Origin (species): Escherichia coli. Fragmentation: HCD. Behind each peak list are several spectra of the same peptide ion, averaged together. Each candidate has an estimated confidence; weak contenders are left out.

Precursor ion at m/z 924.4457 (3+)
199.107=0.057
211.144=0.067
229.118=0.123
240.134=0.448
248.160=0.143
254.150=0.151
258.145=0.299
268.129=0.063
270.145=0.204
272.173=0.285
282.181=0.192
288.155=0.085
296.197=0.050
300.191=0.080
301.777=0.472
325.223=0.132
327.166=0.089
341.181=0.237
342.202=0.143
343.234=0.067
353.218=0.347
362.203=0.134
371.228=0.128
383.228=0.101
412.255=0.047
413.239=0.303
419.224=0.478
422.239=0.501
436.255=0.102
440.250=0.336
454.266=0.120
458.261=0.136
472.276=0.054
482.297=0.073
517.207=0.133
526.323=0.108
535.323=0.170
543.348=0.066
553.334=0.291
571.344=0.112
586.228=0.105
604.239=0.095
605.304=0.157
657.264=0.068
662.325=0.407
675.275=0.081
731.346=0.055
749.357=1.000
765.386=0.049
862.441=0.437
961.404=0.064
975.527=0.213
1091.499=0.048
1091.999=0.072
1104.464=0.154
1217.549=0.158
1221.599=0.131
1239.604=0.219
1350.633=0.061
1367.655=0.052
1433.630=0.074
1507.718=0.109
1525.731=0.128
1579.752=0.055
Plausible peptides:
1. VASISLPTSC(+57.02)ASAGTQC(+162.05)LISGWGNTK - 90%
Mods: carbamidomethylation on C10 and a hexose on C17
Calculated monoisotopic mass: 2770.3153 Da
Cleavages seen: 12 of 25
Residues whose order the peaks leave open: V1-S3, P7-C17, T25-K26
Assigned peaks:
y(2)+: 248.160
y(3)+: 362.203
y(4)+: 419.224
y(5)+: 605.304
y(6)+: 662.325
y(7)+: 749.357
y(8)+: 862.441
y(9)+: 975.527
b(3)+: 258.145
b(4)+: 371.228
b(5)+: 458.261
b(6)+: 571.344
y(7)-H2O+: 731.346
y(11)-H2O+: 1350.633
y(14)-H2O+: 1579.752
y(20)-H2O++: 1091.999
b(3)-H2O+: 240.134
b(4)-H2O+: 353.218
b(5)-H2O+: 440.250
b(6)-H2O+: 553.334
a(4)+: 343.234
a(6)+: 543.348
int PT: 199.107
int LP: 211.144
int SIS-H2O: 270.145
int SIS: 288.155
int PTSC(+57.02)A: 517.207
int PTSC(+57.02)AS: 604.239